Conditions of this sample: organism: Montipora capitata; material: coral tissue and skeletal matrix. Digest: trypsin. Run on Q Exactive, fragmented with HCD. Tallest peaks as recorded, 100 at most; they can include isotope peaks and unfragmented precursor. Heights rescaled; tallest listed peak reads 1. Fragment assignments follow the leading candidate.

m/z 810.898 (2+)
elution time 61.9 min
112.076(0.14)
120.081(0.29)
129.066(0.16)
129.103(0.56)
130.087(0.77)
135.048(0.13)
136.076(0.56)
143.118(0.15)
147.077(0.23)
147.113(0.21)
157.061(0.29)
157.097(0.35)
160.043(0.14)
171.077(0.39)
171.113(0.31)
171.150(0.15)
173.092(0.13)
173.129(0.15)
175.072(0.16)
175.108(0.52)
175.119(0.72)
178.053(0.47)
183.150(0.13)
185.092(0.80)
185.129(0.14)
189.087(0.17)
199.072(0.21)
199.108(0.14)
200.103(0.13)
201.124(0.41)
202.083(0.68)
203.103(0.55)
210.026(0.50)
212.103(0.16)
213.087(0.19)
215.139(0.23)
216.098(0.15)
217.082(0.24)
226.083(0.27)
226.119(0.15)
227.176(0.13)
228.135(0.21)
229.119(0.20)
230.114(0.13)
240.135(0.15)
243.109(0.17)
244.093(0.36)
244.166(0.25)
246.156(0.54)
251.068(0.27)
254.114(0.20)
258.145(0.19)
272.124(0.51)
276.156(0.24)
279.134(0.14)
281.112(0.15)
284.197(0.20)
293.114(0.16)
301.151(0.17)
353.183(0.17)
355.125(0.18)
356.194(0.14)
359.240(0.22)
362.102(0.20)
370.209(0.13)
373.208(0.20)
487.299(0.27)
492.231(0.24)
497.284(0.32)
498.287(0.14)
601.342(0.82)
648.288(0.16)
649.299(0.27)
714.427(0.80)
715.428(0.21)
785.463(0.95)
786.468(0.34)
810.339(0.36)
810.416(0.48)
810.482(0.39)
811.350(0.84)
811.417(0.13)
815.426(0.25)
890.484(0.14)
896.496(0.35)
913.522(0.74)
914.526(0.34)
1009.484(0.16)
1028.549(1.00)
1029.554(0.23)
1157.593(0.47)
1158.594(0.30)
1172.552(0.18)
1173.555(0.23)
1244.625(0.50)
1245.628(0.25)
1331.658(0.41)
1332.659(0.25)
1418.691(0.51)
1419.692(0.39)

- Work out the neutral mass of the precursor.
  1619.781 Da, which is the difference m/z − 1.00728 multiplied by 2.

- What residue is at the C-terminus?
  The residue is arginine (R).

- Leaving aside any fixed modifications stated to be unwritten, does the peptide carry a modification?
  Modifications to report: none.

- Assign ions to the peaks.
  175.119 y1 +R, 246.156 y2 +A, 359.240 y3 +I, 487.299 y4 +Q, 601.342 y5 +N, 714.427 y6 +L, 785.463 y7 +A, 913.522 y8 +Q, 1028.549 y9 +D, 1157.593 y10 +E, 1244.625 y11 +S, 1331.658 y12 +S, 1418.691 y13 +S, 203.103 b2 +TT, 896.496 y8-17, 185.092 b2-18, 272.124 b3-18, 175.108 a2, 356.194 internal LNQ, 715.428 y6 13C, 786.468 y7 13C, 914.526 y8 13C, 1029.554 y9 13C, 1158.594 y10 13C, 1245.628 y11 13C, 1332.659 y12 13C, 1419.692 y13 13C

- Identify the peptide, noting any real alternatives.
  #1 TTSSSEDQALNQIAR (prob. 0.99)

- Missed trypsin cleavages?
  It has none.

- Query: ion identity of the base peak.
  The ion y9 accounts for m/z 1028.549: the last 9 residues (DQALNQIAR), charge 1+.

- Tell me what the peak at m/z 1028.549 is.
  The peak at m/z 1028.549 belongs to y9, i.e. the last 9 residues (DQALNQIAR), charge 1+.